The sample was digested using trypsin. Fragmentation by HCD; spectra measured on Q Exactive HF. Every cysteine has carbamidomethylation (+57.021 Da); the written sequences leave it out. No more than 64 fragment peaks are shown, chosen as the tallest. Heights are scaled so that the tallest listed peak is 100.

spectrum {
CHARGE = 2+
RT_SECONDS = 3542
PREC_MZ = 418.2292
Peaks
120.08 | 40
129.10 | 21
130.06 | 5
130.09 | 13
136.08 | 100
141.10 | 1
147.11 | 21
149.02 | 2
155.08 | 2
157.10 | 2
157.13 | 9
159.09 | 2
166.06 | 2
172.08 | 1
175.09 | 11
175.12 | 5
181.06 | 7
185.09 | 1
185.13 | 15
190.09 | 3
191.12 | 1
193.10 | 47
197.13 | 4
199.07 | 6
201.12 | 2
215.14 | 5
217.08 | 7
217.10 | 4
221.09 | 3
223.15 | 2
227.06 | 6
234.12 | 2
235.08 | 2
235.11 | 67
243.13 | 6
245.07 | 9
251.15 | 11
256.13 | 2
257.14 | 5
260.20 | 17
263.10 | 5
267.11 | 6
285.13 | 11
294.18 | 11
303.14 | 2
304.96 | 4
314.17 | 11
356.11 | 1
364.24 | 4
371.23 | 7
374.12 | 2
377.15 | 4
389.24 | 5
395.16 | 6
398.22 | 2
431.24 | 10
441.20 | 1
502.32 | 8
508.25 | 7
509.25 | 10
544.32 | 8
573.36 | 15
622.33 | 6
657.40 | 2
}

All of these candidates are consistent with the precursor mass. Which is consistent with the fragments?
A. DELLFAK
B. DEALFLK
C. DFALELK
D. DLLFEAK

Option: C; peptide: DFALELK.

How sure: 99%
Fragment annotation:
y1	147.11
y2	260.20
y3	389.24
y4	502.32
y5	573.36
b2	263.10
y1-18	129.10
y1-17	130.09
y3-18	371.23
a2	235.11
int. ALE	314.17
F immonium	120.08